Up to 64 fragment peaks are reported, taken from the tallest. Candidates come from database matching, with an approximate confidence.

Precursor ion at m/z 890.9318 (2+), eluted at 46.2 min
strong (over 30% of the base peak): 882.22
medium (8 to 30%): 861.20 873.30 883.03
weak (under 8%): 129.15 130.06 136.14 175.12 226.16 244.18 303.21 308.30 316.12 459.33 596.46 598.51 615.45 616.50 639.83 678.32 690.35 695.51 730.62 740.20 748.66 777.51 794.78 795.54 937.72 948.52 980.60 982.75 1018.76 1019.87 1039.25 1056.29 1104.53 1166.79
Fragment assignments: 882.22 (precursor-H2O++), 615.45 (y4), 175.12 (y1), 459.33 (y3), 794.78 (b12-H2O++), 616.50 (y4 13C)
Peptide call: EWLTNFMEDRRQR [very high]
Modified residues: none
Formula: C76H117N25O23S
Theoretical neutral mass: 1779.8475 Da
Error: +0.9 ppm
Matched intensity: 53%
Bonds covered: 3 of 12
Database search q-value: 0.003
Neutral mass: 1779.849 Da
Residues whose order the peaks leave open: E1-D9, R11-Q12

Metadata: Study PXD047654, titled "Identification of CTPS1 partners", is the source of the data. Organism of origin: Homo sapiens. Recorded for this sample: strain: HEK293T; material: cells; extract: GFP-Trap immunoprecipitate, on-bead tryptic digest. Digestion protease: trypsin. Peptides were fragmented with HCD and the spectra were recorded on Orbitrap Fusion. Fragment tolerance: 0.5 m/z.